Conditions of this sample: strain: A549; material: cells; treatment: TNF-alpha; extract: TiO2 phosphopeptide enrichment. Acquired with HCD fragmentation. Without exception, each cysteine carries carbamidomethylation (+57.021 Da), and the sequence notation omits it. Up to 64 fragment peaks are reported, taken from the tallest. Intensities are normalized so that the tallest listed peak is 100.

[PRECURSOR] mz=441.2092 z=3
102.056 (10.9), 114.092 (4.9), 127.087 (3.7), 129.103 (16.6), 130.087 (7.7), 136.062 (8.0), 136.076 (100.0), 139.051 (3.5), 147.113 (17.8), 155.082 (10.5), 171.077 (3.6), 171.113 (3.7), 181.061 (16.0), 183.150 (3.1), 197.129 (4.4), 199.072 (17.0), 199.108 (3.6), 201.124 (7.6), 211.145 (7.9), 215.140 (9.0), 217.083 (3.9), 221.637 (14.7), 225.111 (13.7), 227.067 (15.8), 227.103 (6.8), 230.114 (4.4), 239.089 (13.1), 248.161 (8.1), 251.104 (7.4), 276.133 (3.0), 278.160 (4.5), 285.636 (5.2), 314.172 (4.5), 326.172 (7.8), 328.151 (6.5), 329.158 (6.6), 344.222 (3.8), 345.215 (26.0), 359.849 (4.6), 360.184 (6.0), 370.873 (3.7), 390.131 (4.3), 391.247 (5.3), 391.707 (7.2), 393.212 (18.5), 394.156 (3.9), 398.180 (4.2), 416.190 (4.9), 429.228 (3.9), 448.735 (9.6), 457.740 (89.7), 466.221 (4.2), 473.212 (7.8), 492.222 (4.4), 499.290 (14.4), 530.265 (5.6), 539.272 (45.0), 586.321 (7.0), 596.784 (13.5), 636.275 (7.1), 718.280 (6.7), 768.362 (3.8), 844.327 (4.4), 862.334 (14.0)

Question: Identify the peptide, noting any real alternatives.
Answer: EDYGRDSGPPTK
Estimated confidence: confident

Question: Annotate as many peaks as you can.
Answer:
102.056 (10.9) [a1], 114.092 (4.9) [n/a], 127.087 (3.7) [internal GP-CO], 129.103 (16.6) [y1-H2O], 130.087 (7.7) [y1-NH3], 136.062 (8.0) [n/a], 136.076 (100.0) [immonium Y], 139.051 (3.5) [n/a], 147.113 (17.8) [y1], 155.082 (10.5) [internal GP], 171.077 (3.6) [n/a], 171.113 (3.7) [internal PT-CO], 181.061 (16.0) [n/a], 183.150 (3.1) [n/a], 197.129 (4.4) [n/a], 199.072 (17.0) [n/a], 199.108 (3.6) [internal PT], 201.124 (7.6) [n/a], 211.145 (7.9) [n/a], 215.140 (9.0) [n/a], 217.083 (3.9) [a2], 221.637 (14.7) [y4 2+], 225.111 (13.7) [n/a], 227.067 (15.8) [b2-H2O], 227.103 (6.8) [n/a], 230.114 (4.4) [n/a], 239.089 (13.1) [n/a], 248.161 (8.1) [y2], 251.104 (7.4) [n/a], 276.133 (3.0) [n/a], 278.160 (4.5) [n/a], 285.636 (5.2) [n/a], 314.172 (4.5) [n/a], 326.172 (7.8) [n/a], 328.151 (6.5) [n/a], 329.158 (6.6) [internal GRD], 344.222 (3.8) [n/a], 345.215 (26.0) [y3], 359.849 (4.6) [y10 3+], 360.184 (6.0) [y10 3+ isotope], 370.873 (3.7) [n/a], 390.131 (4.3) [b3-H2O], 391.247 (5.3) [n/a], 391.707 (7.2) [n/a], 393.212 (18.5) [n/a], 394.156 (3.9) [n/a], 398.180 (4.2) [n/a], 416.190 (4.9) [internal GRDS], 429.228 (3.9) [y8 2+], 448.735 (9.6) [y9-H2O 2+], 457.740 (89.7) [y9 2+], 466.221 (4.2) [n/a], 473.212 (7.8) [n/a], 492.222 (4.4) [internal DYGR], 499.290 (14.4) [y5], 530.265 (5.6) [y10-H2O 2+], 539.272 (45.0) [y10 2+], 586.321 (7.0) [y6], 596.784 (13.5) [y11 2+], 636.275 (7.1) [n/a], 718.280 (6.7) [b6-H2O], 768.362 (3.8) [n/a], 844.327 (4.4) [n/a], 862.334 (14.0) [b8-H2O]